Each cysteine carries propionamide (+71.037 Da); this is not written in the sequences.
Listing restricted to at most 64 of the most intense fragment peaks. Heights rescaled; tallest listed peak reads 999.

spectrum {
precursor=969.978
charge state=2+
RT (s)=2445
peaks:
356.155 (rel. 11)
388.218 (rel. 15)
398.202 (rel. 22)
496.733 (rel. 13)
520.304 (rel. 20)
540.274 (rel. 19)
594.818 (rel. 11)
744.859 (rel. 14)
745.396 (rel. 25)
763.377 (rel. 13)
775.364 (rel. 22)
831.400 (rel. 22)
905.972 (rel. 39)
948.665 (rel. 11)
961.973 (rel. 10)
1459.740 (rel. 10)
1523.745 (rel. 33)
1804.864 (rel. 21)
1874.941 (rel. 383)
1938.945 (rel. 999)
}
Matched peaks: y6 at 745.396 | y13 at 1523.745 | b16(2+) at 831.400 | y13-64 at 1459.740 | b5-18 at 398.202 | b7-18 at 540.274 | prec at 1938.945
ID: SGTGIAAM[+15.9949]SVM[+15.9949]RPEQIMK
Confidence in the match: 60%
Close rivals: none
Measured neutral mass: 1937.941 Da

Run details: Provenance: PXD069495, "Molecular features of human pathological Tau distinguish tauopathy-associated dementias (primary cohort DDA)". Taxon: Homo sapiens. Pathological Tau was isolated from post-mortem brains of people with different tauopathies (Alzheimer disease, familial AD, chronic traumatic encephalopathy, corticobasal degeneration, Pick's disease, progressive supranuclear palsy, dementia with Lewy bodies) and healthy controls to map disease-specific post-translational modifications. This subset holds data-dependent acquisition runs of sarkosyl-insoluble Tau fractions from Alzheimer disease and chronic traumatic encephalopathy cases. The sample: material: cerebral cortex; clinical group: chronic traumatic encephalopathy; extract: sarkosyl-insoluble fraction. The peptides result from digestion with trypsin. The instrument in this experiment was timsTOF Pro.